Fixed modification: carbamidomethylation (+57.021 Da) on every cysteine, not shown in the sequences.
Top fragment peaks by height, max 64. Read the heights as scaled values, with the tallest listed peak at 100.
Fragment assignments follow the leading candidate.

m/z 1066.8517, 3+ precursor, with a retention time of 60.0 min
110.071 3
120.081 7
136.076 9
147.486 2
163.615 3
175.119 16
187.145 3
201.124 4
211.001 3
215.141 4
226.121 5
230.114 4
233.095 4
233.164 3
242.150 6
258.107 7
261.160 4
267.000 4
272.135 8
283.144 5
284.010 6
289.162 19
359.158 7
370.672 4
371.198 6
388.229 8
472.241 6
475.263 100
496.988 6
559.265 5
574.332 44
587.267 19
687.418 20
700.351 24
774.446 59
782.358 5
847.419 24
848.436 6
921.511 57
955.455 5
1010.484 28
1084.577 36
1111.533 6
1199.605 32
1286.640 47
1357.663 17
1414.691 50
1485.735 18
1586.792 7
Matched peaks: y1 +R (175.119), y2 +N (289.162), y3 +V (388.229), y4 +S (475.263), y5 +V (574.332), y6 +L (687.418), y7 +S (774.446), y8 +F (921.511), y9 +Y (1084.577), y10 +D (1199.605), y11 +S (1286.640), y12 +A (1357.663), y13 +G (1414.691), y14 +A (1485.735), y15 +T (1586.792), b3 +DKD (359.158), b5 +DI (587.267), b6 +L (700.351), b7 +F (847.419), b8 +Y (1010.484), b9 +T (1111.533), y2-NH3 (272.135), b2-H2O (226.121), int(TL-CO) (187.145), int(SL) (201.124), int(TL) (215.141), int(TAG) (230.114), int(MT) (233.095), int(LF-CO) (233.164), int(LQ) (242.150), int(QE) (258.107), int(LF) (261.160), int(KDDI) (472.241), immonium F (120.081), immonium Y (136.076)
What it could be:
1) DKDDILFYTLQEMTAGASDYFSLVSVNR: 98%
Mods: none | Error: +3.3 ppm | Cleavages seen: 21 of 27 | From protein: Cadherin-related family member 5 (CDHR5, Q9HBB8) | Protein positions: 155-182 | Species: Homo sapiens | Order not shown by the fragments: D1-D3, D4-I5, L10-M13

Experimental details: Species of origin: Homo sapiens. Cleaved with trypsin. Fragmentation was carried out by HCD.